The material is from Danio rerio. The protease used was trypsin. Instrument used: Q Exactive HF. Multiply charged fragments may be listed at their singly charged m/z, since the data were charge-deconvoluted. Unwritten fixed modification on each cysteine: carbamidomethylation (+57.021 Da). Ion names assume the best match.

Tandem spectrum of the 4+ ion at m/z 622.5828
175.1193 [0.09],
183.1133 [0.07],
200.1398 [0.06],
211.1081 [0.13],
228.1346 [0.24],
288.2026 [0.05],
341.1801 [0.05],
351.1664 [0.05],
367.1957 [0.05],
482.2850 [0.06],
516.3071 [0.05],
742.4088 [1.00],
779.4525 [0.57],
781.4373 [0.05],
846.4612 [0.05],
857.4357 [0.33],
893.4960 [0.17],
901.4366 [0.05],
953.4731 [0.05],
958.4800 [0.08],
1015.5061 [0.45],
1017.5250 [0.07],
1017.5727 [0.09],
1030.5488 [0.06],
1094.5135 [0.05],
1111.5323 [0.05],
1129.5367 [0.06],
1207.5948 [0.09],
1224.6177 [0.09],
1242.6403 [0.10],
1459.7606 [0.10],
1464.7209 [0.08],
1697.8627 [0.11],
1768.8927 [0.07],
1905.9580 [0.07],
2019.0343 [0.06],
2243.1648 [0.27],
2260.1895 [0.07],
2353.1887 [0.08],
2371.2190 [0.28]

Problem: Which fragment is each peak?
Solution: y1 (175.1193); y2 (288.2026); y4 (482.2850); y7 (779.4525); y8 (893.4960); y9 (1030.5488); y13 (1459.7606); y15 (1697.8627); y16 (1768.8927); y17 (1905.9580); y17^2+ (953.4731); y18 (2019.0343); y20 (2260.1895); b2 (228.1346); y20-NH3 (2243.1648); y21-NH3 (2371.2190); b2-NH3 (211.1081); a2 (200.1398)

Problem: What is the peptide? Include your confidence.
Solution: VQQLLHAHTFGPQHNPTVHGLR
Posterior probability: 0.99

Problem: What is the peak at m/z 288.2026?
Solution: The m/z 288.2026 peak is y2, meaning the last 2 residues (LR), charge 1+.

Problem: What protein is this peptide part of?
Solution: Alpha-2-HS-glycoprotein 2 (ahsg2, A5WWI5), residues 291 to 312.